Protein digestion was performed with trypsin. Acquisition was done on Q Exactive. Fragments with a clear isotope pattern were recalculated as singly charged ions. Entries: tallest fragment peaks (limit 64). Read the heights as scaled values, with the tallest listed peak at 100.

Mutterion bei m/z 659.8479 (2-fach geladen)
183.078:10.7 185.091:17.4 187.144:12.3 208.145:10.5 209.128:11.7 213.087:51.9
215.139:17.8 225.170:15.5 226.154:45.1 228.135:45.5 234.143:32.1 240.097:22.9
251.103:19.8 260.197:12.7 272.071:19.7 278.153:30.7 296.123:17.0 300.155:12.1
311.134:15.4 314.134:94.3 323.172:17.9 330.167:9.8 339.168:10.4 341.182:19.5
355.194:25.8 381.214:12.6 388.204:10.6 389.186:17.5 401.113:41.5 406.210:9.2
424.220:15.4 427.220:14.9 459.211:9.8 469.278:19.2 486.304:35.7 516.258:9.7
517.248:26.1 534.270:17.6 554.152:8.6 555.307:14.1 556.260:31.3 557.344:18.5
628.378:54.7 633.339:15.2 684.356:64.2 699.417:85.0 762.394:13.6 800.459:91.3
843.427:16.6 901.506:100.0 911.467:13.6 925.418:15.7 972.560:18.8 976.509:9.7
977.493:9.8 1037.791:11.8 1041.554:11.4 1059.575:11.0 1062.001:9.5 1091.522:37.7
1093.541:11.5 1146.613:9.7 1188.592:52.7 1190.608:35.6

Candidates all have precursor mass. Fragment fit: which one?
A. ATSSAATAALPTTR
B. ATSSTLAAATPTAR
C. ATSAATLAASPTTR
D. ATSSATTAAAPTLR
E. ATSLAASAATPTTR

D fits best.

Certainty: 0.90
Peaks accounted for: 341.18 [int. AAPT], 469.28 [y4-NH3], 486.30 [y4], 557.34 [y5], 628.38 [y6], 699.42 [y7], 800.46 [y8], 901.51 [y9], 972.56 [y10], 1041.55 [y11-H2O], 1059.58 [y11], 1146.61 [y12]